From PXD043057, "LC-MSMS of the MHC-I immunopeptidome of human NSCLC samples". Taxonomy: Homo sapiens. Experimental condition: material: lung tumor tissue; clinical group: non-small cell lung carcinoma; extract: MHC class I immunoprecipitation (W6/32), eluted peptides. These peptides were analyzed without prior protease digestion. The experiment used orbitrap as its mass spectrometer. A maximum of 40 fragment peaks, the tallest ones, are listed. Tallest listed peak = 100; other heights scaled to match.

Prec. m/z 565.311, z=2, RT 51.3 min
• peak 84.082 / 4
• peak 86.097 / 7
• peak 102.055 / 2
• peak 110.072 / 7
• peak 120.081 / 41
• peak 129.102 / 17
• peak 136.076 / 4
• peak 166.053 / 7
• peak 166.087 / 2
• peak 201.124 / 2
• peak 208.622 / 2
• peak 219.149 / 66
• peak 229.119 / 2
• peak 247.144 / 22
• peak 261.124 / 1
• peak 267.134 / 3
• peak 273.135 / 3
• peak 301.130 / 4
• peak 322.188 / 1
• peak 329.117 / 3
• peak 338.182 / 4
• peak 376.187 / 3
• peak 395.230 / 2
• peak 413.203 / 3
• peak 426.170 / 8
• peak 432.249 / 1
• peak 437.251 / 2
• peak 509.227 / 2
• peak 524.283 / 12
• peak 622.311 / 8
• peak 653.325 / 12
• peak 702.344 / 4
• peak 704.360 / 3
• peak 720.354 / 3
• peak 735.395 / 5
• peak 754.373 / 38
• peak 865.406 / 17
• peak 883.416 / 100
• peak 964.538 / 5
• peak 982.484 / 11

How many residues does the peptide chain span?
Residue count: 9.

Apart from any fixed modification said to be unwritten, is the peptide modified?
No.

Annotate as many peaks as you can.
166.087 is y1, 267.134 is y2, 395.230 is y3, 301.130 is b2, 509.227 is b4, 622.311 is b5, 735.395 is b6, 432.249 is b7 2+, 964.538 is b8, 273.135 is a2, 322.188 is internal-AHL, 84.082 is imm K-NH3, 86.097 is imm L/I, 110.072 is imm H, 120.081 is imm F, 136.076 is imm Y

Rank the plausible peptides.
HYAHLIKTF
Posterior probability: 0.99
Could also be: none found
Another precursor seems to contribute: FVETESVRY/2 at m/z 565.28, with 247.144 is b2, 338.182 is y2, 376.187 is b3, 437.251 is y3, 524.283 is y4, 653.325 is y5, 754.373 is y6, 883.416 is y7, 982.484 is y8